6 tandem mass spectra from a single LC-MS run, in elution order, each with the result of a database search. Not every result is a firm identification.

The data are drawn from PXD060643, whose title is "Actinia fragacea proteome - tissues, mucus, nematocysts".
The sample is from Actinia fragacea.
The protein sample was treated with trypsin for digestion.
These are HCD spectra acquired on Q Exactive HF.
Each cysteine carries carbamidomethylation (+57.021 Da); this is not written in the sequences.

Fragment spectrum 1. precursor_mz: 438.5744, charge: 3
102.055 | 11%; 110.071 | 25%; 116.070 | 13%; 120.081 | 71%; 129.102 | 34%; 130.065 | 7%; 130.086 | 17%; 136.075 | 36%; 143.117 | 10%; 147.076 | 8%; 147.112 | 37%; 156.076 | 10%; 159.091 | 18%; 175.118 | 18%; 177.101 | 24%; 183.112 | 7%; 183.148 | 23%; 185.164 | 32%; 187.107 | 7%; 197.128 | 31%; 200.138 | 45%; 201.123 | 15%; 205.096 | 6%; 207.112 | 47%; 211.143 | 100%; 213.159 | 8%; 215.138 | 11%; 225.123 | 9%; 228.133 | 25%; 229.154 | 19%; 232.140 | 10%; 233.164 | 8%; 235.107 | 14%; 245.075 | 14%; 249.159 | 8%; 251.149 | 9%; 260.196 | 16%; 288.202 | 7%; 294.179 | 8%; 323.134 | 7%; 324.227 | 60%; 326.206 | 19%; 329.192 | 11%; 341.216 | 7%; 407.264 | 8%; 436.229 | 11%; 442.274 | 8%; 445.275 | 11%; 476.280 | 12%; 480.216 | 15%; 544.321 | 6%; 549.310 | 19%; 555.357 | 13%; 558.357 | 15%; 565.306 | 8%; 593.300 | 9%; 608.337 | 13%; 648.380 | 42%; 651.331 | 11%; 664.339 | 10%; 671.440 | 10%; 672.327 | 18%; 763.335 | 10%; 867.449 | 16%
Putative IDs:
* SLFVEYKVNSK [0.65]
* NLIPGM[+15.9949]NLVQAK [0.10]
Fragment matches, taking the likeliest candidate:
102.055 | 11% [Imm-E]; 110.071 | 25% [?]; 116.070 | 13% [?]; 120.081 | 71% [Imm-F]; 129.102 | 34% [y1-H2O]; 130.065 | 7% [?]; 130.086 | 17% [y1-NH3]; 136.075 | 36% [Imm-Y]; 143.117 | 10% [?]; 147.076 | 8% [?]; 147.112 | 37% [y1]; 156.076 | 10% [?]; 159.091 | 18% [?]; 175.118 | 18% [?]; 177.101 | 24% [?]; 183.112 | 7% [b2-H2O]; 183.148 | 23% [?]; 185.164 | 32% [?]; 187.107 | 7% [?]; 197.128 | 31% [?]; 200.138 | 45% [?]; 201.123 | 15% [b2]; 205.096 | 6% [?]; 207.112 | 47% [?]; 211.143 | 100% [?]; 213.159 | 8% [?]; 215.138 | 11% [?]; 225.123 | 9% [?]; 228.133 | 25% [?]; 229.154 | 19% [?]; 232.140 | 10% [?]; 233.164 | 8% [?]; 235.107 | 14% [?]; 245.075 | 14% [?]; 249.159 | 8% [?]; 251.149 | 9% [?]; 260.196 | 16% [?]; 288.202 | 7% [?]; 294.179 | 8% [?]; 323.134 | 7% [?]; 324.227 | 60% [?]; 326.206 | 19% [?]; 329.192 | 11% [?]; 341.216 | 7% [?]; 407.264 | 8% [?]; 436.229 | 11% [?]; 442.274 | 8% [?]; 445.275 | 11% [?]; 476.280 | 12% [?]; 480.216 | 15% [?]; 544.321 | 6% [?]; 549.310 | 19% [?]; 555.357 | 13% [?]; 558.357 | 15% [?]; 565.306 | 8% [?]; 593.300 | 9% [?]; 608.337 | 13% [?]; 648.380 | 42% [?]; 651.331 | 11% [?]; 664.339 | 10% [?]; 671.440 | 10% [?]; 672.327 | 18% [?]; 763.335 | 10% [?]; 867.449 | 16% [b7]

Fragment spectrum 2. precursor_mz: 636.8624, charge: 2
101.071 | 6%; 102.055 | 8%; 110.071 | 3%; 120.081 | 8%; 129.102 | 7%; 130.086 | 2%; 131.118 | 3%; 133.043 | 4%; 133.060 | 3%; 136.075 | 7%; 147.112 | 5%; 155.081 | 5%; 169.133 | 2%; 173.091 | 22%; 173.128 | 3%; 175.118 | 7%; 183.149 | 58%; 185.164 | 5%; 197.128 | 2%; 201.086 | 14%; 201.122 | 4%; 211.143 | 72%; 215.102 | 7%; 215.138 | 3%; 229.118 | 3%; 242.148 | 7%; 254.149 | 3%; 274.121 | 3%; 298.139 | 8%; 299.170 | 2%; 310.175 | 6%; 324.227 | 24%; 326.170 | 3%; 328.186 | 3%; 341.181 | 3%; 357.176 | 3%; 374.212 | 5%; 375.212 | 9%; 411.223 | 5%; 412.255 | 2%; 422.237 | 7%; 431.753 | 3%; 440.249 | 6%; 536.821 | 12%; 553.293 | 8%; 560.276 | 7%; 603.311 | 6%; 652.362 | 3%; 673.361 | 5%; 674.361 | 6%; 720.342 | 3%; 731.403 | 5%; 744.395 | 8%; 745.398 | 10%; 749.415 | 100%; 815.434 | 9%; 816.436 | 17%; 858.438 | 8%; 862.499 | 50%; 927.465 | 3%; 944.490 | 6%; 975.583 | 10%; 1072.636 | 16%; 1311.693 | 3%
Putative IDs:
* AEPILPVGSVYK [0.99]
Error: -1.8 ppm; Protein match: Drebrin-like protein B (LOC116297894, A0A6P8I2N6); Location: 150-161
Fragment matches:
101.071 | 6% [?]; 102.055 | 8% [Imm-E]; 110.071 | 3% [?]; 120.081 | 8% [?]; 129.102 | 7% [y1-H2O]; 130.086 | 2% [y1-NH3]; 131.118 | 3% [?]; 133.043 | 4% [?]; 133.060 | 3% [?]; 136.075 | 7% [Imm-Y]; 147.112 | 5% [y1]; 155.081 | 5% [?]; 169.133 | 2% [int. PV-CO]; 173.091 | 22% [a2]; 173.128 | 3% [?]; 175.118 | 7% [?]; 183.149 | 58% [int. PI-CO]; 185.164 | 5% [?]; 197.128 | 2% [int. PV]; 201.086 | 14% [b2]; 201.122 | 4% [?]; 211.143 | 72% [int. PI]; 215.102 | 7% [?]; 215.138 | 3% [?]; 229.118 | 3% [?]; 242.148 | 7% [?]; 254.149 | 3% [int. PVG]; 274.121 | 3% [?]; 298.139 | 8% [b3]; 299.170 | 2% [?]; 310.175 | 6% [y2]; 324.227 | 24% [int. PIL]; 326.170 | 3% [?]; 328.186 | 3% [?]; 341.181 | 3% [int. PVGS]; 357.176 | 3% [?]; 374.212 | 5% [?]; 375.212 | 9% [y7²⁺]; 411.223 | 5% [b4]; 412.255 | 2% [?]; 422.237 | 7% [?]; 431.753 | 3% [y8²⁺]; 440.249 | 6% [int. PVGSV]; 536.821 | 12% [y10²⁺]; 553.293 | 8% [y5]; 560.276 | 7% [?]; 603.311 | 6% [int. PVGSVY]; 652.362 | 3% [y6]; 673.361 | 5% [?]; 674.361 | 6% [?]; 720.342 | 3% [?]; 731.403 | 5% [y7-H2O]; 744.395 | 8% [?]; 745.398 | 10% [?]; 749.415 | 100% [y7]; 815.434 | 9% [?]; 816.436 | 17% [?]; 858.438 | 8% [?]; 862.499 | 50% [y8]; 927.465 | 3% [?]; 944.490 | 6% [?]; 975.583 | 10% [y9]; 1072.636 | 16% [y10]; 1311.693 | 3% [?]

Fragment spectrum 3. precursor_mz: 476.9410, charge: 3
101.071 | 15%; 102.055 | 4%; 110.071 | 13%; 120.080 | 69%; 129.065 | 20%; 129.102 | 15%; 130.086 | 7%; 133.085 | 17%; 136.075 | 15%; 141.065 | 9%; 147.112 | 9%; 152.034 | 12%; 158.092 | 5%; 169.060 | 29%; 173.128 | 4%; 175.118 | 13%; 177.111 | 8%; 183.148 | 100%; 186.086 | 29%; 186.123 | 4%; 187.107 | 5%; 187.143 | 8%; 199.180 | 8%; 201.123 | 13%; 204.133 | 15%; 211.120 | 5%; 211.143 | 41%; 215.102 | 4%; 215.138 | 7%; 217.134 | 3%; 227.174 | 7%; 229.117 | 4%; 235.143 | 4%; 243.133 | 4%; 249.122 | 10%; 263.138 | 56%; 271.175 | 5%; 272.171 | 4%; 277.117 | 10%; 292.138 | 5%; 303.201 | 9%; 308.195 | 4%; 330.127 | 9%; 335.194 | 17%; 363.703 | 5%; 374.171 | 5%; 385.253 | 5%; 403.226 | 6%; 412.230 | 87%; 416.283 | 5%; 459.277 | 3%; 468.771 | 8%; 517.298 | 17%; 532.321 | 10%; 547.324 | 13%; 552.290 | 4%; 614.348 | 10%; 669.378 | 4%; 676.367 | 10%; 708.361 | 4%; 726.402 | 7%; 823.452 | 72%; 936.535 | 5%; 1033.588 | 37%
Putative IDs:
* GQPIPLPGHFLPR [0.99]
Error: -1.8 ppm; Protein match: Testican-3-like (LOC116297611, A0A6P8I9D4); Location: 346-358
Fragment matches:
101.071 | 15% [Imm-Q]; 102.055 | 4% [?]; 110.071 | 13% [Imm-H]; 120.080 | 69% [Imm-F]; 129.065 | 20% [?]; 129.102 | 15% [?]; 130.086 | 7% [?]; 133.085 | 17% [?]; 136.075 | 15% [?]; 141.065 | 9% [?]; 147.112 | 9% [?]; 152.034 | 12% [?]; 158.092 | 5% [a2]; 169.060 | 29% [b2-NH3]; 173.128 | 4% [?]; 175.118 | 13% [y1]; 177.111 | 8% [?]; 183.148 | 100% [int. PI-CO]; 186.086 | 29% [b2]; 186.123 | 4% [?]; 187.107 | 5% [?]; 187.143 | 8% [?]; 199.180 | 8% [?]; 201.123 | 13% [?]; 204.133 | 15% [?]; 211.120 | 5% [?]; 211.143 | 41% [int. PI]; 215.102 | 4% [?]; 215.138 | 7% [?]; 217.134 | 3% [?]; 227.174 | 7% [?]; 229.117 | 4% [?]; 235.143 | 4% [?]; 243.133 | 4% [?]; 249.122 | 10% [?]; 263.138 | 56% [?]; 271.175 | 5% [?]; 272.171 | 4% [y2]; 277.117 | 10% [?]; 292.138 | 5% [int. PGH]; 303.201 | 9% [?]; 308.195 | 4% [int. PIP]; 330.127 | 9% [?]; 335.194 | 17% [y5²⁺]; 363.703 | 5% [y6²⁺]; 374.171 | 5% [?]; 385.253 | 5% [y3]; 403.226 | 6% [?]; 412.230 | 87% [y7²⁺]; 416.283 | 5% [?]; 459.277 | 3% [?]; 468.771 | 8% [y8²⁺]; 517.298 | 17% [y9²⁺]; 532.321 | 10% [y4]; 547.324 | 13% [?]; 552.290 | 4% [int. PGHFL]; 614.348 | 10% [?]; 669.378 | 4% [y5]; 676.367 | 10% [?]; 708.361 | 4% [?]; 726.402 | 7% [y6]; 823.452 | 72% [y7]; 936.535 | 5% [y8]; 1033.588 | 37% [y9]

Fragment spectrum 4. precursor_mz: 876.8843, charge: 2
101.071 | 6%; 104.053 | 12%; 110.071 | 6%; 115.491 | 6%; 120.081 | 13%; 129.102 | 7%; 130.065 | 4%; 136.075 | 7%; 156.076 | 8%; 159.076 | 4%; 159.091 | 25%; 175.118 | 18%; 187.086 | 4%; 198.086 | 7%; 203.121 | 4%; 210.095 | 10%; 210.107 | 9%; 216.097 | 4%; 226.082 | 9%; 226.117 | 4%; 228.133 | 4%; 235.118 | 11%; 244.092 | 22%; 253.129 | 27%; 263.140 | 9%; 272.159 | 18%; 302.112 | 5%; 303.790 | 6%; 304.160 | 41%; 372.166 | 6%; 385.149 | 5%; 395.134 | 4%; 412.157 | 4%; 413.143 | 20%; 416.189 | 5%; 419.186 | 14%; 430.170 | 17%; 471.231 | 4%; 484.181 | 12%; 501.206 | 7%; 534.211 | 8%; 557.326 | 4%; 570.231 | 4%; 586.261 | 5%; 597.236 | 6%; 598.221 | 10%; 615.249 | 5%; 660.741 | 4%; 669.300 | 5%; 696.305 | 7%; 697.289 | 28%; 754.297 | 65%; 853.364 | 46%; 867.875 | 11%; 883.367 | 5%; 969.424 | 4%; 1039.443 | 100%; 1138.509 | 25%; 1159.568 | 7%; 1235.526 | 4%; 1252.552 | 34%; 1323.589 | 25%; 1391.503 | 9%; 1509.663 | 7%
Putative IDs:
* QDWANVWVGYDDER [0.99]
Error: +0.0 ppm; Protein match: Chitinase-3-like protein 1 (LOC116288313, A0A6P8H3L0); Location: 328-341
Fragment matches:
101.071 | 6% [a1]; 104.053 | 12% [?]; 110.071 | 6% [?]; 115.491 | 6% [?]; 120.081 | 13% [?]; 129.102 | 7% [?]; 130.065 | 4% [?]; 136.075 | 7% [Imm-Y]; 156.076 | 8% [?]; 159.076 | 4% [?]; 159.091 | 25% [Imm-W]; 175.118 | 18% [y1]; 187.086 | 4% [?]; 198.086 | 7% [?]; 203.121 | 4% [?]; 210.095 | 10% [?]; 210.107 | 9% [?]; 216.097 | 4% [a2]; 226.082 | 9% [b2-H2O]; 226.117 | 4% [?]; 228.133 | 4% [?]; 235.118 | 11% [?]; 244.092 | 22% [b2]; 253.129 | 27% [?]; 263.140 | 9% [?]; 272.159 | 18% [?]; 302.112 | 5% [int. DW]; 303.790 | 6% [?]; 304.160 | 41% [y2]; 372.166 | 6% [int. WAN]; 385.149 | 5% [?]; 395.134 | 4% [?]; 412.157 | 4% [b3-H2O]; 413.143 | 20% [b3-NH3]; 416.189 | 5% [?]; 419.186 | 14% [y3]; 430.170 | 17% [b3]; 471.231 | 4% [int. WANV]; 484.181 | 12% [b4-NH3]; 501.206 | 7% [b4]; 534.211 | 8% [y4]; 557.326 | 4% [?]; 570.231 | 4% [?]; 586.261 | 5% [?]; 597.236 | 6% [b5-H2O]; 598.221 | 10% [b5-NH3]; 615.249 | 5% [b5]; 660.741 | 4% [?]; 669.300 | 5% [?]; 696.305 | 7% [b6-H2O]; 697.289 | 28% [b6-NH3]; 754.297 | 65% [y6]; 853.364 | 46% [y7]; 867.875 | 11% [parent-H2O²⁺]; 883.367 | 5% [b7-NH3]; 969.424 | 4% [?]; 1039.443 | 100% [y8]; 1138.509 | 25% [y9]; 1159.568 | 7% [?]; 1235.526 | 4% [y10-NH3]; 1252.552 | 34% [y10]; 1323.589 | 25% [y11]; 1391.503 | 9% [?]; 1509.663 | 7% [y12]

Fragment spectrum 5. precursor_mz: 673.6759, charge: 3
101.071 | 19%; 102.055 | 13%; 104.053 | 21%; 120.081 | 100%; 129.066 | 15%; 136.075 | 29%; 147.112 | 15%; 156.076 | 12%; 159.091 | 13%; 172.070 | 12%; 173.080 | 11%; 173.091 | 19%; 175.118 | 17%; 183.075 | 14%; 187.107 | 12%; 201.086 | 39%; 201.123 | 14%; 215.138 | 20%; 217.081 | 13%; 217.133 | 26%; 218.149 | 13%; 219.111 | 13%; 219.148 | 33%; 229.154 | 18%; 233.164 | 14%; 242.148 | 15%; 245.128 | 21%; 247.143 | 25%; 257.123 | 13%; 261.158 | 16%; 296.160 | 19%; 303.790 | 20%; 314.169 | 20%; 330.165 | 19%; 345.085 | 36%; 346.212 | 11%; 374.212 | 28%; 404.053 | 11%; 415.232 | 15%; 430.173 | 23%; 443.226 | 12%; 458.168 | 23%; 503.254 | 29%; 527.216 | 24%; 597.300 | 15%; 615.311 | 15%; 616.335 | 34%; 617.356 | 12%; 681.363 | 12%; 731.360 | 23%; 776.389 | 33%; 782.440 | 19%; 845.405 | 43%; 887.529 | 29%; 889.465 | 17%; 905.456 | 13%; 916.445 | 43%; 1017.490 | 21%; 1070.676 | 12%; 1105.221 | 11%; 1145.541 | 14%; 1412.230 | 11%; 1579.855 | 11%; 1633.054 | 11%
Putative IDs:
* EAIFATLQQTANDLEAQR [0.99]
Error: -0.5 ppm; Protein match: Tektin (LOC116303882, A0A6P8IQK1); Location: 241-258
Fragment matches:
101.071 | 19% [Imm-Q]; 102.055 | 13% [a1]; 104.053 | 21% [?]; 120.081 | 100% [Imm-F]; 129.066 | 15% [?]; 136.075 | 29% [?]; 147.112 | 15% [?]; 156.076 | 12% [?]; 159.091 | 13% [?]; 172.070 | 12% [?]; 173.080 | 11% [?]; 173.091 | 19% [a2]; 175.118 | 17% [y1]; 183.075 | 14% [b2-H2O]; 187.107 | 12% [?]; 201.086 | 39% [b2]; 201.123 | 14% [?]; 215.138 | 20% [?]; 217.081 | 13% [?]; 217.133 | 26% [?]; 218.149 | 13% [?]; 219.111 | 13% [?]; 219.148 | 33% [?]; 229.154 | 18% [?]; 233.164 | 14% [?]; 242.148 | 15% [?]; 245.128 | 21% [?]; 247.143 | 25% [?]; 257.123 | 13% [?]; 261.158 | 16% [?]; 296.160 | 19% [b3-H2O]; 303.790 | 20% [?]; 314.169 | 20% [b3]; 330.165 | 19% [?]; 345.085 | 36% [?]; 346.212 | 11% [?]; 374.212 | 28% [y3]; 404.053 | 11% [?]; 415.232 | 15% [?]; 430.173 | 23% [?]; 443.226 | 12% [b4-H2O]; 458.168 | 23% [?]; 503.254 | 29% [y4]; 527.216 | 24% [?]; 597.300 | 15% [?]; 615.311 | 15% [b6-H2O]; 616.335 | 34% [y5]; 617.356 | 12% [?]; 681.363 | 12% [?]; 731.360 | 23% [y6]; 776.389 | 33% [?]; 782.440 | 19% [?]; 845.405 | 43% [y7]; 887.529 | 29% [?]; 889.465 | 17% [?]; 905.456 | 13% [?]; 916.445 | 43% [y8]; 1017.490 | 21% [y9]; 1070.676 | 12% [?]; 1105.221 | 11% [?]; 1145.541 | 14% [y10]; 1412.230 | 11% [?]; 1579.855 | 11% [?]; 1633.054 | 11% [?]

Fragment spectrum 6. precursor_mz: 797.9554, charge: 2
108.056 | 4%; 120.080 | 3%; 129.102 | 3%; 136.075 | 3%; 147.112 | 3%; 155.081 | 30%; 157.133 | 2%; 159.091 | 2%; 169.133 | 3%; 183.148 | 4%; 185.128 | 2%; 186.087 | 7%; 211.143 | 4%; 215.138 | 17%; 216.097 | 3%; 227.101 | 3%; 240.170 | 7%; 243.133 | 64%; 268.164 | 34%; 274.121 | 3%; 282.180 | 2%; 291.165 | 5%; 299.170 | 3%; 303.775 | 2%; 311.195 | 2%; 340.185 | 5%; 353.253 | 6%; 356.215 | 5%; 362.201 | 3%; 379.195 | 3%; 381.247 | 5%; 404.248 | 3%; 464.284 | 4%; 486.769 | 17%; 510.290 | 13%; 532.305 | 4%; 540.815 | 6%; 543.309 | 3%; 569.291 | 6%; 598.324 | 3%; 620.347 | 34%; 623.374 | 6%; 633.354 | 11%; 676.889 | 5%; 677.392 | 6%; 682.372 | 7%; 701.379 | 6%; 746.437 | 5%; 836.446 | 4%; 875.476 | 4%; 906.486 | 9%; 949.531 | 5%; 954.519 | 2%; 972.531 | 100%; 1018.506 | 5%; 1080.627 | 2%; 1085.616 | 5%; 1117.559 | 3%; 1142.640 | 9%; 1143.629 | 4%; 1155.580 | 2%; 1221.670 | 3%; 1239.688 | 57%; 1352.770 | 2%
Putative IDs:
* LEIPGLPELTQIGSK [0.99]
Error: -1.0 ppm; Protein match: beta-N-acetylhexosaminidase (LOC116300345, A0A6P8IAC6); Location: 381-395
Fragment matches:
108.056 | 4% [?]; 120.080 | 3% [?]; 129.102 | 3% [y1-H2O]; 136.075 | 3% [?]; 147.112 | 3% [y1]; 155.081 | 30% [int. PG]; 157.133 | 2% [?]; 159.091 | 2% [?]; 169.133 | 3% [?]; 183.148 | 4% [int. IP-CO]; 185.128 | 2% [?]; 186.087 | 7% [?]; 211.143 | 4% [int. IP]; 215.138 | 17% [a2]; 216.097 | 3% [?]; 227.101 | 3% [int. PE]; 240.170 | 7% [?]; 243.133 | 64% [b2]; 268.164 | 34% [int. IPG]; 274.121 | 3% [?]; 282.180 | 2% [?]; 291.165 | 5% [y3]; 299.170 | 3% [int. QIG]; 303.775 | 2% [?]; 311.195 | 2% [?]; 340.185 | 5% [int. EIP]; 353.253 | 6% [?]; 356.215 | 5% [b3]; 362.201 | 3% [?]; 379.195 | 3% [?]; 381.247 | 5% [int. IPGL]; 404.248 | 3% [y4]; 464.284 | 4% [?]; 486.769 | 17% [y9²⁺]; 510.290 | 13% [b5]; 532.305 | 4% [y5]; 540.815 | 6% [?]; 543.309 | 3% [y10²⁺]; 569.291 | 6% [int. PELTQ]; 598.324 | 3% [?]; 620.347 | 34% [y12²⁺]; 623.374 | 6% [b6]; 633.354 | 11% [y6]; 676.889 | 5% [y13²⁺]; 677.392 | 6% [y13²⁺ isotope]; 682.372 | 7% [int. PELTQI]; 701.379 | 6% [?]; 746.437 | 5% [y7]; 836.446 | 4% [?]; 875.476 | 4% [y8]; 906.486 | 9% [?]; 949.531 | 5% [?]; 954.519 | 2% [y9-H2O]; 972.531 | 100% [y9]; 1018.506 | 5% [?]; 1080.627 | 2% [?]; 1085.616 | 5% [y10]; 1117.559 | 3% [?]; 1142.640 | 9% [y11]; 1143.629 | 4% [?]; 1155.580 | 2% [?]; 1221.670 | 3% [y12-H2O]; 1239.688 | 57% [y12]; 1352.770 | 2% [y13]